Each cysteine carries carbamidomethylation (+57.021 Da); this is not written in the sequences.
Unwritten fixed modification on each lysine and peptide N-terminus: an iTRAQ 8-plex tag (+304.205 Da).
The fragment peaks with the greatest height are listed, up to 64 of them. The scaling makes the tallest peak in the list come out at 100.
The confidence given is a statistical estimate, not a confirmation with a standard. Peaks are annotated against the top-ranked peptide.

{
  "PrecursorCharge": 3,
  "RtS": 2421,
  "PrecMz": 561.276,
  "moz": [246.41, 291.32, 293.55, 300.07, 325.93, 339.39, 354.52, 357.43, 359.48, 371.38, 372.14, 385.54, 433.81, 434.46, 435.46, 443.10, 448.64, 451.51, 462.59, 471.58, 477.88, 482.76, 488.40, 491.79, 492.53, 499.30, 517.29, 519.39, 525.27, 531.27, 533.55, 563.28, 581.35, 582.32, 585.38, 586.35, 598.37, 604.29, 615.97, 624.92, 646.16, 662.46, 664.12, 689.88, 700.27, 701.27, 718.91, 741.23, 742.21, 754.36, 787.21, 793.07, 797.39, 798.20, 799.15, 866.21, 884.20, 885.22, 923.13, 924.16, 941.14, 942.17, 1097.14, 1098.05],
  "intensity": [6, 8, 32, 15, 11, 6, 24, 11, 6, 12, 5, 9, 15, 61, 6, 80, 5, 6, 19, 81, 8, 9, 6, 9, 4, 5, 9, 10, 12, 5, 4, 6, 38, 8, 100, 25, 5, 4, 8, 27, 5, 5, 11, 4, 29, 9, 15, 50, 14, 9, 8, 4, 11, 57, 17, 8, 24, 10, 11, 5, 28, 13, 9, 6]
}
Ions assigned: y5 = 585.38, y5^2 = 293.55, y6 +D = 700.27, y7 +S = 787.21, y8 +P = 884.20, y8^2 = 443.10, y9^2 +G = 471.58, y11^2 +FC = 624.92, b2 +EF = 581.35, b3 +C = 741.23, b4 +G = 798.20, b6^2 +PS = 491.79, b9^2 +DPE = 662.46, b10^2 +I = 718.91, b11^2 +A = 754.36, b2-H2O = 563.28, b6-H2O^2 = 482.76, b2 iso1 = 582.32, y5 iso1 = 586.35, y6 iso1 = 701.27, b3 iso1 = 742.21, b4 iso1 = 799.15, y8 iso1 = 885.22
Proposed peptide: EFCGPSDPEIAR
Estimated confidence: 99%
Modified residues: only the fixed ones
Calculated mass: 1680.8084 Da
Explained intensity: 61%
Bond coverage: 10 of 11
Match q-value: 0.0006
Protein match: Nucleoside diphosphate kinase homolog 7 (Nme7, Q9QXL7)
Residues: 342-353
Order taken from the database: P8-E9

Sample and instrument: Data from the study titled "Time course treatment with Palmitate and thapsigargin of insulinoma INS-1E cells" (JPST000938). The sample was sourced from Rattus rattus. The sample: material: INS-1E insulinoma cells; strain: INS-1E. Protease used: trypsin. The instrument in this experiment was LTQ Orbitrap Velos; ions were fragmented by CID. The fragment scans are low resolution (about ±0.5 m/z).